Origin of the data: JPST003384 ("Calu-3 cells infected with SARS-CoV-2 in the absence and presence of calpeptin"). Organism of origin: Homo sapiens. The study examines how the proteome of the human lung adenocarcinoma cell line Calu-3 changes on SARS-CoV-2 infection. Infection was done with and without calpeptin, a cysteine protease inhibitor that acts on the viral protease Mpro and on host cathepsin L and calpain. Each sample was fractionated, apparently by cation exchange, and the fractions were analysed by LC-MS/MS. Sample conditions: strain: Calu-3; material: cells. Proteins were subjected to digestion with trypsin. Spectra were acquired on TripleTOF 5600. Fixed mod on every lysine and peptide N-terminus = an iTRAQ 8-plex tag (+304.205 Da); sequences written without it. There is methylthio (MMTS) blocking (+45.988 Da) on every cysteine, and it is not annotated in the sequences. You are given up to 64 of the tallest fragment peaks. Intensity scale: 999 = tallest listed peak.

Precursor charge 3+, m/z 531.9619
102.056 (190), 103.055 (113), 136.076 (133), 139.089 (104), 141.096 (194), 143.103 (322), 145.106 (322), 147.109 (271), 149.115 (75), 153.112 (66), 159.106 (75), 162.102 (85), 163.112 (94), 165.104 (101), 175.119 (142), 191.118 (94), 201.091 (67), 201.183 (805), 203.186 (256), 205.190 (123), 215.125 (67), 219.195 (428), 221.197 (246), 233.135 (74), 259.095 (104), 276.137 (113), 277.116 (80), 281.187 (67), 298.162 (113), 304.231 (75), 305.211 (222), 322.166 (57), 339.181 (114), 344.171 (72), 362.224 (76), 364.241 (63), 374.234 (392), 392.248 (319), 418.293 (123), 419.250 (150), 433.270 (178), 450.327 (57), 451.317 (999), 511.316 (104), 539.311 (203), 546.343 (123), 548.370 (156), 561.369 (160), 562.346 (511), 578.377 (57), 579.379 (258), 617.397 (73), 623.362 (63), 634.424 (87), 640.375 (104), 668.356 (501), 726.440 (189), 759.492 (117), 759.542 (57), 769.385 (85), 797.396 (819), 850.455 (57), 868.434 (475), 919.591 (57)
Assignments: {"y(1)": 451.32, "y(2)": 579.38, "y(3)": 726.44, "b(1)": 392.25, "b(2)": 539.31, "b(3)": 668.36, "b(4)": 797.40, "b(5)": 868.43, "y(2)-H2O": 561.37, "y(2)-NH3": 562.35, "a(2)": 511.32, "imm(E)": 102.06, "intact tag": 305.21}
Peptide: SFEEAFQK (high, 99%)
Molecular formula: C59[13C]14H112N16[15N]2O21
Monoisotopic mass: 1592.8660 Da
Error: -1.3 ppm
Share of listed intensity explained: 41%
Source protein: Multifunctional protein CAD (CAD, P27708)
Organism: Homo sapiens
Order not shown by the fragments: none